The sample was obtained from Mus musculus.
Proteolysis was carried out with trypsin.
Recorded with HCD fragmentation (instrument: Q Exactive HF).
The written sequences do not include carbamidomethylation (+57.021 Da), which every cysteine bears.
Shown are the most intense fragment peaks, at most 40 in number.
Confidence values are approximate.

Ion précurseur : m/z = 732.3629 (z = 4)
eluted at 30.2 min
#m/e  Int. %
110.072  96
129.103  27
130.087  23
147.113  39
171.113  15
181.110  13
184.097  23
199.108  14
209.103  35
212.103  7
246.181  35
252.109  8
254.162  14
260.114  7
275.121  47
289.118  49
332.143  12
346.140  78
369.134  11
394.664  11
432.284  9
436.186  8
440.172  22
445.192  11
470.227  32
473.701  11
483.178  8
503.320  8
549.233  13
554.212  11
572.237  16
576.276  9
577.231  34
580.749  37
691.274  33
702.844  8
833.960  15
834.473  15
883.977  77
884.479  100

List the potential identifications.
HACAHNPTGVDPRPEQWK(+100.02)EIASVVK (good)

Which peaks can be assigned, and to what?
  884.48 y14^2+ M+1
  110.07 imm(H)
  346.14 b6^2+
  883.98 y14^2+
  289.12 b5^2+
  147.11 y1
  580.75 b11^2+
  246.18 y2
  209.10 b2
  577.23 b5
  691.27 b6
  470.23 int. PTGVD
  129.10 y1-18
  130.09 y1-17
  440.17 b4
  572.24 b11-17^2+
  171.11 int. PT-28
  254.16 int. PR
  199.11 int. PT
  549.23 a5
  181.11 a2
  445.19 b8^2+
  369.13 b3
  473.70 b9^2+
  394.66 b7^2+
  432.28 y4
  483.18 int. CAHN
  252.11 int. HN
  503.32 y5
  436.19 b8-18^2+
  212.10 int. NP

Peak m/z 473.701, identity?
What appears at m/z 473.701 is b9^2+, namely the first 9 residues (HACAHNPTG), charge 2+.

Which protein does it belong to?
Aspartate aminotransferase, mitochondrial (Got2, P05202), residues 210 to 234.